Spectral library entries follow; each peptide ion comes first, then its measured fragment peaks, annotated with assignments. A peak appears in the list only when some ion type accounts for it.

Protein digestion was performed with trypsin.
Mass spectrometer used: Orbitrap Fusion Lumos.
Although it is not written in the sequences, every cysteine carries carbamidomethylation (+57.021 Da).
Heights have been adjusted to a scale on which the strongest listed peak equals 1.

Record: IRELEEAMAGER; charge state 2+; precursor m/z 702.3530
-----
(175.119 0.032) <y1>
(253.165 0.027) <b2-NH3>
(382.208 0.012) <b3-NH3>
(634.296 0.022) <y6>
(641.362 0.011) <b5>
(693.840 0.013) <p-NH3^2+>
(763.338 0.022) <y7>
(770.403 0.015) <b6>
(841.440 0.020) <b7>
(892.382 0.022) <y8>
(972.482 0.017) <b8>
(1005.466 0.022) <y9>
(1043.522 0.013) <b9>
(1100.534 0.012) <b10>
(1134.506 0.040) <y10>
(1229.583 0.025) <b11>
(1273.579 0.023) <y11-NH3>
(1290.610 0.011) <y11>
(1403.691 1.000) <p>
-----
How sure: 0.99

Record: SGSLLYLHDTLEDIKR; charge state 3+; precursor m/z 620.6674
-----
(110.071 0.127) <imm(H)>
(117.066 0.081) <a2>
(136.076 0.069) <imm(Y)>
(145.061 0.135) <b2>
(173.128 0.097) <SL-CO internal>
(175.119 0.131) <y1>
(201.123 0.057) <SL internal>
(204.098 0.027) <a3>
(214.082 0.092) <b3-H2O>
(232.092 0.168) <b3>
(249.159 0.076) <LY-CO internal>
(251.150 0.054) <LH internal>
(253.092 0.083) <HD internal>
(277.154 0.076) <LY internal>
(303.214 0.032) <y2>
(314.207 0.055) <SLL internal>
(317.182 0.042) <a4>
(327.165 0.093) <b4-H2O>
(345.176 0.051) <b4>
(354.140 0.027) <HDT internal>
(366.179 0.029) <LHD internal>
(390.238 0.034) <LLY internal>
(414.211 0.050) <YLH internal>
(416.297 0.136) <y3>
(430.268 0.026) <a5>
(458.260 0.026) <b5>
(531.324 0.108) <y4>
(603.307 0.029) <b6-H2O>
(660.367 0.155) <y5>
(773.449 0.099) <y6>
(874.498 0.240) <y7>
(972.503 0.031) <y8-NH3>
(989.525 0.483) <y8>
(1108.570 0.095) <y9-H2O>
(1126.583 1.000) <y9>
(1239.666 0.408) <y10>
(1384.718 0.039) <y11-H2O>
(1402.729 0.516) <y11>
(1497.802 0.044) <y12-H2O>
(1515.814 0.499) <y12>
(1628.898 0.157) <y13>
(1697.915 0.043) <y14-H2O>
(1715.929 0.136) <y14>
(1772.957 0.099) <y15>
-----
How sure: 0.99

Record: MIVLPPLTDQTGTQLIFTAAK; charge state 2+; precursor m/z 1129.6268
-----
(120.080 0.036) <imm(F)>
(129.102 0.040) <y1-H2O>
(147.113 0.054) <y1>
(183.149 0.042) <LP-CO internal>
(185.164 0.034) <IV-CO internal>
(195.113 0.025) <PP internal>
(211.143 0.034) <LP internal>
(213.159 0.076) <IV internal>
(217.137 0.467) <a2>
(218.148 0.060) <y2>
(245.131 0.856) <b2>
(289.188 0.073) <y3>
(308.197 0.063) <LPP internal>
(326.244 0.031) <IVL internal>
(344.200 0.661) <b3>
(390.234 0.147) <y4>
(409.242 0.041) <PPLT internal>
(427.217 0.029) <PLTD internal>
(524.271 0.126) <PPLTD internal>
(537.301 0.156) <y5>
(650.389 0.060) <y6>
(652.324 0.037) <PPLTDQ internal>
(763.468 0.050) <y7>
(891.539 0.025) <y8>
(892.978 0.040) <y17-NH3^2+>
(1049.598 0.094) <y10>
(1150.654 0.035) <y11>
(1248.654 0.035) <b12-H2O>
(1266.669 0.091) <b12>
(1278.696 0.045) <y12>
(1393.719 0.038) <y13>
(1494.764 0.077) <y14>
(1704.923 0.071) <y16>
(1784.940 0.023) <y17-NH3>
(1801.966 1.000) <y17>
-----
How sure: 0.99